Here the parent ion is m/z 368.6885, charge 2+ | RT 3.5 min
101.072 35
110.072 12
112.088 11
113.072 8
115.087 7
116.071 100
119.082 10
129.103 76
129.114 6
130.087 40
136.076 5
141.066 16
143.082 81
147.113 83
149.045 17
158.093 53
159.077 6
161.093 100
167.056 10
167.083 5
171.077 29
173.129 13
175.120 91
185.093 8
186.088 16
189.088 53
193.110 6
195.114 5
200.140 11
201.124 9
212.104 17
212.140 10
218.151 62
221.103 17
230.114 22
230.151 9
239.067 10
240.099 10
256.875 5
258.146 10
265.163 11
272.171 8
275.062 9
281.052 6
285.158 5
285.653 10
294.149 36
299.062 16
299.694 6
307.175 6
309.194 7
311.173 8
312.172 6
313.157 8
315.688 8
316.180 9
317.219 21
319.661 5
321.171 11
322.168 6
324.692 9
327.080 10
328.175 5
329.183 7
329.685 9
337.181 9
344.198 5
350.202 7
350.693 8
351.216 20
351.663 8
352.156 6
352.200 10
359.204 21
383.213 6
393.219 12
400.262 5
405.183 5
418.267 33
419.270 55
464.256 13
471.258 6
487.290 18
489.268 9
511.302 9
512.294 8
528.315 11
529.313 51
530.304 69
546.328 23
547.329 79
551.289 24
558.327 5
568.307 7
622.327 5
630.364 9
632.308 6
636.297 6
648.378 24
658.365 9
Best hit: NASAVM[Oxidation]K
Confidence in the match: 90%
Modifications: oxidation on M6
Formula: C29H53N9O11S
Monoisotopic mass: 735.3585 Da
Intensity explained: 20%
Backbone bonds with an ion: 6 of 6
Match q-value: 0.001
Order not fixed by the main ion series: none
Matched peaks: 147.11 = y1+; 129.10 = y1-H2O+; 158.09 = a2+; 130.09 = y1-NH3+; 294.15 = y2+; 551.29 = y5+; 487.29 = y5-CH4SO+; 186.09 = b2+; 464.26 = y4+; 393.22 = y3+; 230.15 = y2-CH4SO+; 558.33 = y6-CH4SO+; 622.33 = y6+

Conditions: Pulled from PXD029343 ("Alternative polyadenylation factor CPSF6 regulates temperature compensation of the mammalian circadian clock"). Sample origin: Homo sapiens. Conditions of this sample: strain: U-2 OS; material: cells. The peptides result from digestion with trypsin. MS instrument: Q Exactive HF | fragmentation: HCD.